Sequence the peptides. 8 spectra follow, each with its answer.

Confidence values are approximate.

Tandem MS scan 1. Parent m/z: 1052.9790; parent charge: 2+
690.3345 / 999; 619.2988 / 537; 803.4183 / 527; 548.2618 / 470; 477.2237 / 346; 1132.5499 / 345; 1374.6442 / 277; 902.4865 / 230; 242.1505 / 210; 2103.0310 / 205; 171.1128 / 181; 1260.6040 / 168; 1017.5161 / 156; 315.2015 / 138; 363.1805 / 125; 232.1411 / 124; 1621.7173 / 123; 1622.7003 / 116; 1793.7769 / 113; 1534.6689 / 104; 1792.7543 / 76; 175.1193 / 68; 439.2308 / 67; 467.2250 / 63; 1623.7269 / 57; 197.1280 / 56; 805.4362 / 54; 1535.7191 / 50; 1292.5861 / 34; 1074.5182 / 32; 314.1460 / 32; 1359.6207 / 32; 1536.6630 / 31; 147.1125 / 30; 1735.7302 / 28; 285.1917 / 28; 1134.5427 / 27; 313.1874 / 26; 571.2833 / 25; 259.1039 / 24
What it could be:
1. AVAAGNSC(+57.02)NQDDVIAAANMGR, probability 99%
Modified residues: carbamidomethylation on C8 | Precursor error: +0.4 ppm | Backbone bonds with an ion: 18 of 20 | Organism: Nematostella vectensis
Identified fragments:
171.11 b2
175.12 y1
232.14 y2
242.15 b3
259.10 internal-GNS
285.19 a4
313.19 b4
314.15 internal-AAGN
363.18 y3
467.23 b6-NH3
477.22 y4
548.26 y5
571.28 b7
619.30 y6
690.33 y7
803.42 y8
902.49 y9
1017.52 y10
1132.55 y11
1260.60 y12
1374.64 y13
1534.67 y14
1621.72 y15
1792.75 y17

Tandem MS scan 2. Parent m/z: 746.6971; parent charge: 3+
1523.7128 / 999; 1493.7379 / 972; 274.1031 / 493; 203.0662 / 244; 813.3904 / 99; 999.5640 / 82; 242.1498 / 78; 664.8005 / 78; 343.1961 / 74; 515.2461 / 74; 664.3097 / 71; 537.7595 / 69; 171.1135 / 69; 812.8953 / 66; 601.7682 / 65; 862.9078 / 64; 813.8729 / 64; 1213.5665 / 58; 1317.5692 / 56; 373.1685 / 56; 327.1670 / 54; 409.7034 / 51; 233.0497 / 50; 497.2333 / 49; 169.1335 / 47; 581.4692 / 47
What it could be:
1. SDAVAAVTPVNGEVNHNSSNGAK, probability 90%
Modified residues: none | Precursor error: +1.0 ppm | Backbone bonds with an ion: 8 of 22 | Organism: Nematostella vectensis
Identified fragments:
171.11 internal-AV
203.07 b2
242.15 internal-AVA
274.10 b3
343.20 internal-AAVT
373.17 b4
497.23 b6-H2O
515.25 b6
664.31 y13 2+
812.90 y16 2+
813.39 y16 2+ iso1
1213.57 y12
1523.71 y15

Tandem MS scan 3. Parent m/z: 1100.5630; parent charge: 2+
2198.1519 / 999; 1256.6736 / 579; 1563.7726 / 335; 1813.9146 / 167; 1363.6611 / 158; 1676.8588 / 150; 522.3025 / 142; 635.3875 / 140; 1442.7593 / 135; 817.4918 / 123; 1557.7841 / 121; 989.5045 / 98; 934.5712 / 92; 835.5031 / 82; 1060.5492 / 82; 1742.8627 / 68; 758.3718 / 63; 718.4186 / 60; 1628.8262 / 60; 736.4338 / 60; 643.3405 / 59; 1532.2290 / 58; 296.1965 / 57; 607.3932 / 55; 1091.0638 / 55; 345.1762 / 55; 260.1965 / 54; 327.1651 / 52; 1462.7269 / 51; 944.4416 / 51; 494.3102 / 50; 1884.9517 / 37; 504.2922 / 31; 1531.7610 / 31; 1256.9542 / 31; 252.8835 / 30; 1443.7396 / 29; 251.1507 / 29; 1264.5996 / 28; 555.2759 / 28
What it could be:
1. SGSILNADWPVAGDVDETLLK, probability 90%
Modified residues: none | Precursor error: +2.5 ppm | Backbone bonds with an ion: 9 of 20 | Organism: Nematostella vectensis
Identified fragments:
260.20 y2
327.17 b4-H2O
345.18 b4
555.28 b6-NH3
643.34 b7
758.37 b8
944.44 b9
989.50 y9
1060.55 y10
1256.67 y12
1442.76 y13
1557.78 y14
1628.83 y15
1742.86 y16

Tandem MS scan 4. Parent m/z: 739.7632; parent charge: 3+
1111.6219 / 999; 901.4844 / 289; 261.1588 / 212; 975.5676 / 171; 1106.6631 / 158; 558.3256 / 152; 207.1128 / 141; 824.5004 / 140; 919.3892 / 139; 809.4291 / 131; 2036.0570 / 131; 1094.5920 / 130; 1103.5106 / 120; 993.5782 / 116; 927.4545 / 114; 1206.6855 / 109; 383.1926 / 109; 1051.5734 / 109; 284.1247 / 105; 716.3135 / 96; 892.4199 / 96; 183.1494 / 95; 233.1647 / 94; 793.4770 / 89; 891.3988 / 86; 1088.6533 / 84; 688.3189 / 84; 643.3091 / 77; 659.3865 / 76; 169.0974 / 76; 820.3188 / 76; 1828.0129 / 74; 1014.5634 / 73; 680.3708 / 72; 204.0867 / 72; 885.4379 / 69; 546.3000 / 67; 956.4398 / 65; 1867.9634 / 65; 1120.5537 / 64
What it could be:
1. KLFYQILSIPINQLENKR, probability 90%
Modified residues: none | Precursor error: -0.2 ppm | Backbone bonds with an ion: 7 of 17 | Organism: Nematostella vectensis
Identified fragments:
233.16 internal-LF-CO
261.16 internal-LF
546.30 y4
659.39 y5
680.37 b5
901.48 y7
975.57 b8-H2O
993.58 b8
1014.56 y8
1088.65 b9-H2O
1094.59 y9-NH3
1106.66 b9
1111.62 y9
1206.69 y10-H2O

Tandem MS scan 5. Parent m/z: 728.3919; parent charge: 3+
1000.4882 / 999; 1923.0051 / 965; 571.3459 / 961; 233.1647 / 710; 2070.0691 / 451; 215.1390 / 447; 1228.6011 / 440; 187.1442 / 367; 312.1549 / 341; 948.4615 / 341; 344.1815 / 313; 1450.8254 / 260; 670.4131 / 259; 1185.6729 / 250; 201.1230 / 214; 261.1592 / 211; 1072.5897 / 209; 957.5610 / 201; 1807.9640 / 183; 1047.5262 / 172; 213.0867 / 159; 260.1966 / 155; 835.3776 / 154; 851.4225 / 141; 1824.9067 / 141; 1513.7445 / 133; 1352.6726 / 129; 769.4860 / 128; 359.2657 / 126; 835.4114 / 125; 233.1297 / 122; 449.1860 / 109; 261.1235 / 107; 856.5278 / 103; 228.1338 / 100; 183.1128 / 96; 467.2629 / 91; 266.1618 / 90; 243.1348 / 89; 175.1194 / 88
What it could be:
1. LFDDELHKLDTSVVPDVIK, probability 99%
Modified residues: none | Precursor error: +0.8 ppm | Backbone bonds with an ion: 12 of 18 | Organism: Nematostella vectensis
Identified fragments:
213.09 internal-PD
215.14 internal-EL-CO
233.16 a2
243.13 internal-EL
260.20 y2
261.16 b2
266.16 internal-HK
312.15 internal-VPD
359.27 y3
571.35 y5
670.41 y6
769.49 y7
957.56 y9
1072.59 y10
1185.67 y11
1450.83 y13
1513.74 b13
1807.96 y16
1824.91 b16
1923.01 y17
2070.07 y18

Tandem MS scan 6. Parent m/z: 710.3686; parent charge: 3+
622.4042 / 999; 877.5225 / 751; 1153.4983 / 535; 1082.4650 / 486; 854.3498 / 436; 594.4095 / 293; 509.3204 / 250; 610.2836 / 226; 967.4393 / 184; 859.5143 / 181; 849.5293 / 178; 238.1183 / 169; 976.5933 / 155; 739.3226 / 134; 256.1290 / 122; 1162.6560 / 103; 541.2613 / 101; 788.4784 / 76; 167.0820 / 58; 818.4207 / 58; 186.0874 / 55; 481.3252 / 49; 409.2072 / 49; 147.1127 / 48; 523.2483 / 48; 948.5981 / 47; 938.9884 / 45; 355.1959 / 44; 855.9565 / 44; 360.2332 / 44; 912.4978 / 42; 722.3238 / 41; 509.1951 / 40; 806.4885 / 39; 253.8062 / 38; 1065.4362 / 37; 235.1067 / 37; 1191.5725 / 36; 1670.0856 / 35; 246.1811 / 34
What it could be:
1. GRVPVIPSAVADLDESNFDK, probability 99%
Modified residues: none | Precursor error: +1.8 ppm | Backbone bonds with an ion: 14 of 19 | Organism: Nematostella vectensis
Identified fragments:
147.11 y1
238.12 internal-PSA-H2O
256.13 internal-PSA
355.20 internal-PSAV
360.23 b7 2+
409.21 y3
481.33 a5
509.32 b5
523.25 y4
541.26 internal-PSAVAD
594.41 a6
610.28 y5
622.40 b6
739.32 y6
788.48 b8-H2O
806.49 b8
849.53 a9
854.35 y7
859.51 b9-H2O
877.52 b9
948.60 a10
967.44 y8
976.59 b10
1065.44 y9-NH3
1082.47 y9
1153.50 y10
1162.66 b12

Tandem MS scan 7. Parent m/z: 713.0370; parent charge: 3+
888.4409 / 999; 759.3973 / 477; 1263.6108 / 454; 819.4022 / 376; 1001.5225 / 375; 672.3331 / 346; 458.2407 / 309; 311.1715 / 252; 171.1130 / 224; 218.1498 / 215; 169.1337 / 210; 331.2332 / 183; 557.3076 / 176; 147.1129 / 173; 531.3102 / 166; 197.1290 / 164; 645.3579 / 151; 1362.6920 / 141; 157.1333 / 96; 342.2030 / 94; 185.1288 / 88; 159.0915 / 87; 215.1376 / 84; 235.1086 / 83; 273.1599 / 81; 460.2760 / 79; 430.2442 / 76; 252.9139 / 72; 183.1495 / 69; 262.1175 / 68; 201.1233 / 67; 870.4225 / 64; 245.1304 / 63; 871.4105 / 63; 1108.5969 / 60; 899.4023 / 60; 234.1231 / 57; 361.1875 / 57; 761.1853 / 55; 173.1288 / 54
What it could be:
1. GLFPVNFVDFIENNAELAK, probability 99%
Modified residues: none | Precursor error: +0.0 ppm | Backbone bonds with an ion: 12 of 18 | Organism: Nematostella vectensis
Identified fragments:
147.11 y1
157.13 internal-LA-CO
169.13 internal-PV-CO
171.11 b2
185.13 internal-LA
197.13 internal-PV
201.12 y2-NH3
218.15 y2
234.12 internal-NF-CO
245.13 internal-FP
262.12 internal-NF
311.17 internal-PVN
331.23 y3
361.19 internal-VNF
458.24 internal-FPVN
460.28 y4
531.31 y5
557.31 internal-PVNFV
645.36 y6
672.33 internal-PVNFVD
759.40 y7
870.42 y8-H2O
871.41 y8-NH3
888.44 y8
1001.52 y9
1263.61 y11
1362.69 y12

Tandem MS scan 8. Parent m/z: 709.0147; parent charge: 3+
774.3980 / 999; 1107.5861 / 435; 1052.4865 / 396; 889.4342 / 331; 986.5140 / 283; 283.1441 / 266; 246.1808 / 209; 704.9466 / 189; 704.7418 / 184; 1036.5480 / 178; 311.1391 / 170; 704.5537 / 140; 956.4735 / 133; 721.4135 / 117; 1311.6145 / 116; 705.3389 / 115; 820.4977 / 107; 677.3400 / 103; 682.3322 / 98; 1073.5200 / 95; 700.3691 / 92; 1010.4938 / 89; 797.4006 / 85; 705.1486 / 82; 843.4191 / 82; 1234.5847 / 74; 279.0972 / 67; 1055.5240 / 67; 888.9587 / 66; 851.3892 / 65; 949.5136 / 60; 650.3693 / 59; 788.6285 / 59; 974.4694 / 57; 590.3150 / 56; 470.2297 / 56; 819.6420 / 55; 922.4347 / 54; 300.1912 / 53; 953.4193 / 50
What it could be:
1. VVTLSDSNGTVYDPSGIDSAK, probability 90%
Modified residues: none | Precursor error: +0.0 ppm | Backbone bonds with an ion: 7 of 20 | Organism: Nematostella vectensis
Identified fragments:
300.19 b3
590.32 y6
677.34 y7
774.40 y8
889.43 y9
956.47 b10-H2O
974.47 b10
1052.49 y10
1055.52 b11-H2O
1234.58 y12-H2O

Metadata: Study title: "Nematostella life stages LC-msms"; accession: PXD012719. The sample was taken from Nematostella vectensis. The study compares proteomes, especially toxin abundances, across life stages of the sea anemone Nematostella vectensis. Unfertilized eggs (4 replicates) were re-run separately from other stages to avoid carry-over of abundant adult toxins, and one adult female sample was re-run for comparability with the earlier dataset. Digestion was done with trypsin. Mass spectrometer used: Q Exactive. Processing: isotope clusters collapsed and converted to charge 1; other peaks left as measured.